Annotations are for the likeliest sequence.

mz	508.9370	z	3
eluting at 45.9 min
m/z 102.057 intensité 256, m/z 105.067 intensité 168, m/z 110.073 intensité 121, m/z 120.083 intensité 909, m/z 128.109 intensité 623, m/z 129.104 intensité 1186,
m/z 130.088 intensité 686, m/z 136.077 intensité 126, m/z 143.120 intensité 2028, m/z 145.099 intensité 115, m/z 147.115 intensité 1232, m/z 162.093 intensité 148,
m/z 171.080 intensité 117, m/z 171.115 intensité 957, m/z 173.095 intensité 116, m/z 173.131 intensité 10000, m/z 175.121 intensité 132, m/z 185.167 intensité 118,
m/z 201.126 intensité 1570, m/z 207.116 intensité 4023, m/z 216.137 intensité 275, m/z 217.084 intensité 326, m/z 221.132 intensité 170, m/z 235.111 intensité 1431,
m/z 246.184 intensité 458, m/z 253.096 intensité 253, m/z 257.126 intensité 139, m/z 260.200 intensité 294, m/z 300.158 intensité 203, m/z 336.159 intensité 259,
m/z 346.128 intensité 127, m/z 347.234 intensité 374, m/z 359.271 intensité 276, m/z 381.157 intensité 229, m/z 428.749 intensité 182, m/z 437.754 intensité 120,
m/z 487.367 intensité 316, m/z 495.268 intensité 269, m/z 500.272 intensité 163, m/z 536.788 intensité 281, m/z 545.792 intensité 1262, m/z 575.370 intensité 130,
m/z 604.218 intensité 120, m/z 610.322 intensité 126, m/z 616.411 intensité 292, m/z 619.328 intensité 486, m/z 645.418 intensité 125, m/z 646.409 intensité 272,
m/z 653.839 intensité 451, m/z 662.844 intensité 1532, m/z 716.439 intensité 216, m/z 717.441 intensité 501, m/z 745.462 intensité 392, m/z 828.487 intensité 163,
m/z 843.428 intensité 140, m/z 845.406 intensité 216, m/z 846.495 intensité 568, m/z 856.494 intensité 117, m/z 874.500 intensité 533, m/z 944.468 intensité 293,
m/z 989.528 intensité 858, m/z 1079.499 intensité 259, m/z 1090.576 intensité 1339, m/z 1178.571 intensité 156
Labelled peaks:
147.115 → y1
246.184 → y2
359.271 → y3
487.367 → y4
616.411 → y5
745.462 → y6
874.500 → y7
437.754 → y7(2+)
989.528 → y8
495.268 → y8(2+)
1090.576 → y9
545.792 → y9(2+)
619.328 → y10(2+)
662.844 → y11(2+)
201.126 → b2
129.104 → y1-H2O
130.088 → y1-NH3
856.494 → y7-H2O
428.749 → y7-H2O(2+)
536.788 → y9-H2O(2+)
610.322 → y10-H2O(2+)
653.839 → y11-H2O(2+)
173.131 → a2
207.116 → int(SF-CO)
217.084 → int(TD)
235.111 → int(SF)
336.159 → int(SFT)
346.128 → int(TDE)
102.057 → imm. E
120.083 → imm. F
Candidates:
* SISFTDEEEKLVK - 99%
Bond coverage: 11 of 12
Source protein: Ribosome-binding ATPase YchF (ychF, A0A9Q3SYG9)
Residues: 180-192
Organism: Leuconostoc gasicomitatum
Precursor neutral mass: 1523.789 Da
Stretches of unproven order: S1-I2

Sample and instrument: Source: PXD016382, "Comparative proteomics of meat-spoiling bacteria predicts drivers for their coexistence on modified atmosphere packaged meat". Sample details: material: bacterial cells; medium: meat simulation medium; time: exponential growth phase. Digestion was done with trypsin. The measurements used Q Exactive HF-X as the mass spectrometer and HCD for fragmentation.